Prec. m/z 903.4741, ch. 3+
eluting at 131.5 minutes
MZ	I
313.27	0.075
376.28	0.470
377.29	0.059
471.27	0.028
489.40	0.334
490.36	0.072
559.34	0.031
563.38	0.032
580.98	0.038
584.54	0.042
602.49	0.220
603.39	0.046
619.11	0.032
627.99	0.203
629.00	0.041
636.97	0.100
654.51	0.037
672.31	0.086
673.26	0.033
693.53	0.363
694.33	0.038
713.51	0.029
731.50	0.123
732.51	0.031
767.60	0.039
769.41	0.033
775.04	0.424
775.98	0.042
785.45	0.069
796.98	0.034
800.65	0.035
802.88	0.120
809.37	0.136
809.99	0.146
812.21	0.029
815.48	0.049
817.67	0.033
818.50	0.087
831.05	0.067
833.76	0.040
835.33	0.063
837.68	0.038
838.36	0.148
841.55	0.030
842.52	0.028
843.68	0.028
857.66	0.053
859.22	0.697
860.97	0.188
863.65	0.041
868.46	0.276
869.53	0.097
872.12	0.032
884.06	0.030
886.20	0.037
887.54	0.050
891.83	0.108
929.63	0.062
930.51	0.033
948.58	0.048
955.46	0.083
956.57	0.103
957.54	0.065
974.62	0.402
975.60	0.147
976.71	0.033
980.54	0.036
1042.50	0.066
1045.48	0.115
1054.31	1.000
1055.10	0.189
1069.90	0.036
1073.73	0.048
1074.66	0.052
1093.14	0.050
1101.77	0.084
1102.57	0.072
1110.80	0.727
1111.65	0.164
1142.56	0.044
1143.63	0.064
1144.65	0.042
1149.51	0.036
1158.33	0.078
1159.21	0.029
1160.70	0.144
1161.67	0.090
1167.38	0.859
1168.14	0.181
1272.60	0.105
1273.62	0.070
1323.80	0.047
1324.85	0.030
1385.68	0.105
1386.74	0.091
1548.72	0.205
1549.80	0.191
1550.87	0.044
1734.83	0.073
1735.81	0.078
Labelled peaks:
376.28,y1
377.29,y1 M+1
489.40,y2
490.36,y2 M+1
580.98,y8 2+
584.54,y3-H2O
602.49,y3
603.39,y3 M+1
627.99,b9-H2O 2+
636.97,b9 2+
693.53,b10 2+
713.51,y4-H2O
731.50,y4
732.51,y4 M+1
769.41,b4
775.04,b11 2+
809.37,b12-H2O 2+
818.50,b12 2+
841.55,y5-H2O
859.22,b13-H2O 2+
868.46,b5
869.53,b5 M+1
955.46,b6
956.57,y6-H2O
974.62,y6
975.60,y6 M+1
1042.50,b7
1045.48,b16-H2O 2+ or b16-NH3 2+
1054.31,b16 2+
1073.73,y7
1101.77,b17-H2O 2+
1110.80,b17 2+
1160.70,y8
1161.67,y8 M+1
1167.38,b18 2+
1272.60,b9
1273.62,b9 M+1
1323.80,y9
1324.85,y9 M+1
1385.68,b10
1386.74,b10 M+1
1548.72,b11
1549.80,b11 M+1
1734.83,b13
1735.81,b13 M+1
Leading candidate: [TMT6plex]-YFDNVSSTELYSVDQELLK[TMT6plex] 99%
PTMs: a TMT 6/10/11-plex tag on the N-terminus and a TMT 6/10/11-plex tag on K19; Chemical formula: C117[13C]8H192N24[15N]2O40; Explained intensity: 72%; Bonds covered: 13 of 18; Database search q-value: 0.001; Protein match: La-related protein 1 (LARP1, Q6PKG0); Protein's organism: Homo sapiens; Measured neutral mass: 2707.400 Da; Residues whose order the peaks leave open: Y1-N4, T8-E9, D14-Q15

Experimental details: The sample originates from Homo sapiens. Recorded for this sample: fraction: 2. Proteins were cut into peptides with trypsin. Spectra were recorded on Orbitrap Fusion Lumos using CID fragmentation. Fragment masses are of low resolution, good to about 0.5 m/z.